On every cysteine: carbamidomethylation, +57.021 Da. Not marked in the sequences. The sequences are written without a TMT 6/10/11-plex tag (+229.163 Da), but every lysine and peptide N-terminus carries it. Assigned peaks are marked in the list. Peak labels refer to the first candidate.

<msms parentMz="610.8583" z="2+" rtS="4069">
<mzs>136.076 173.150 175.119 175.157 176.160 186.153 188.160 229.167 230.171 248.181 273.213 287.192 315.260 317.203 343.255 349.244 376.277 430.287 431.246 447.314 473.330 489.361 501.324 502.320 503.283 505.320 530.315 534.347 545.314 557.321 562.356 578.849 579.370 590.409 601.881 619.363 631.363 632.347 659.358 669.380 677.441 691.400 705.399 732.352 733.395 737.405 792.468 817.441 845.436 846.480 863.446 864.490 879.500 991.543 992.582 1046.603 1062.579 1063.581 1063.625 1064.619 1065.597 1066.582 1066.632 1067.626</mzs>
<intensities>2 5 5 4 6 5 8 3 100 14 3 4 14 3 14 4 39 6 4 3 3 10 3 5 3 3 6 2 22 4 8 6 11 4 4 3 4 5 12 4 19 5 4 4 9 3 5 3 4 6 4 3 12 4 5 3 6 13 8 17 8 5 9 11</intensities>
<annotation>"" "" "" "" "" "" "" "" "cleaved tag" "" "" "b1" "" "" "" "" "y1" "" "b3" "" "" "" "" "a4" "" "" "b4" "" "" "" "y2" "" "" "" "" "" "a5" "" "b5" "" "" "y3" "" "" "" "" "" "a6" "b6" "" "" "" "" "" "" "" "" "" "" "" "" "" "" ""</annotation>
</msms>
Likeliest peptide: GSGVEWK, probability 0.98
Mods: only the fixed ones | Chemical formula: C50[13C]8H91N11[15N]2O15 | Precursor mass error: +4.4 ppm | Matched intensity: 36% | Cleavages seen: 5 of 6 | Protein: AHNAK nucleoprotein (Ahnak, E9Q616) | Protein positions: 5365-5371 | Species: Mus musculus | Precursor neutral mass: 1219.702 Da
Likely also present: LSDSTLK/2 at m/z 611.38, with 430.29 b2, 489.36 y2, 545.31 b3, 590.41 y3, 632.35 b4, 677.44 y4, 733.40 b5, 792.47 y5, 846.48 b6, 879.50 y6

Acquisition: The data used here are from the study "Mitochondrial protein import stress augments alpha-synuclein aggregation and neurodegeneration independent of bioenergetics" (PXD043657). Sample organism: Mus musculus. Sample details: material: spinal cord, Triton X-100 insoluble fraction; extract: 0.5% Triton X-100 insoluble fraction. Cleavage enzyme: trypsin. Mass spectrometer used: Orbitrap Fusion Lumos.